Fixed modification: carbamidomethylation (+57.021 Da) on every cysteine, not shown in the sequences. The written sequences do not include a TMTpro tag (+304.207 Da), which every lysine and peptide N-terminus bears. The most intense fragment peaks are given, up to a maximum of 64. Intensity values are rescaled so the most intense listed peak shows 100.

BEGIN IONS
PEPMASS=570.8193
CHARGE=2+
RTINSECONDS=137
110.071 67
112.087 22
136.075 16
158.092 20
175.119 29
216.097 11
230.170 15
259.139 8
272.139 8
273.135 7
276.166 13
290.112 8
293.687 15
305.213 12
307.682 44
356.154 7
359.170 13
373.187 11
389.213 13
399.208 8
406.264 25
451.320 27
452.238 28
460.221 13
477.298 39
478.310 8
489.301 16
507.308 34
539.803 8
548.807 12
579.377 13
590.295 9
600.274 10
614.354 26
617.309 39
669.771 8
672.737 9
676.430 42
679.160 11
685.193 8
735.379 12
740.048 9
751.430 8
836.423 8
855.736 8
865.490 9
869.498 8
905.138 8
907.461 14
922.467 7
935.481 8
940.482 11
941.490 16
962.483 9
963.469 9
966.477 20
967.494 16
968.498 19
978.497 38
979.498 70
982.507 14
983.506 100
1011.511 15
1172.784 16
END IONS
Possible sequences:
1. TTPFNTR | 95%
Modifications: only the fixed ones
Chemical formula: C44[13C]7H82N12[15N]2O15
Matched intensity: 22%
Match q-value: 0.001
Measured neutral mass: 1139.624 Da
Order not fixed by the main ion series: P3-F4
Fragment annotation:
y_1+ 175.12
y_2+ 276.17
y_6+ 735.38
b_1+ 406.26
b_2+ 507.31
b_4+ 751.43
b_5+ 865.49
y_1-NH3+ 158.09
y_2-NH3+ 259.14
y_3-NH3+ 373.19
y_5-NH3+ 617.31
b_2-H2O+ 489.30
imm R-NH3 112.09
tag ion 305.21

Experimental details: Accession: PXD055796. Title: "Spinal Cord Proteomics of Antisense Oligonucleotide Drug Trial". Sample organism: Homo sapiens. Sample conditions: run type: fraction series; material: spinal cord tissue; extract: high-pH reversed-phase peptide fraction; fraction: 86. Protease for the digest: trypsin. Instrument: Orbitrap Astral, HCD.